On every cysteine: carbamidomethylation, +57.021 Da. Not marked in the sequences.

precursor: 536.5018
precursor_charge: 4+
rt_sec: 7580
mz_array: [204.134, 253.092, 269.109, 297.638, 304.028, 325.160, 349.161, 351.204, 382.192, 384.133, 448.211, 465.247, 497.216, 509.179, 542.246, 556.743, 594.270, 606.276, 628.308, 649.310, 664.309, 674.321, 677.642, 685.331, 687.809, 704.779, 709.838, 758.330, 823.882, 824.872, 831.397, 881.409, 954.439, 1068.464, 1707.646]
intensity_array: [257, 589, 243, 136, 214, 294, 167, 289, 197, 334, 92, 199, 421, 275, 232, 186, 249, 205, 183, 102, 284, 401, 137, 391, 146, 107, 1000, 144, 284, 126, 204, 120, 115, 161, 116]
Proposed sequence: IMHDPMAMRPFMGYNFGK 99%
Modified residues: none
Formula: C96H143N25O23S4
Theoretical neutral mass: 2141.9671 Da
Precursor mass error: +5.1 ppm
Share of listed intensity explained: 69%
Precursor neutral mass: 2141.978 Da
Matched peaks: 204.134 y2; 253.092 int HD; 269.109 int MH; 297.638 b5(2+); 351.204 y3; 382.192 b3; 384.133 int MHD; 465.247 y4; 497.216 b4; 542.246 b9(2+); 594.270 b5; 628.308 y5; 664.309 b11(2+); 674.321 y11(2+); 685.331 y6; 709.838 y12(2+); 758.330 b13(2+); 823.882 y14(2+); 881.409 y15(2+)

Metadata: Enzyme: trypsin. Acquisition: HCD on Q Exactive HF.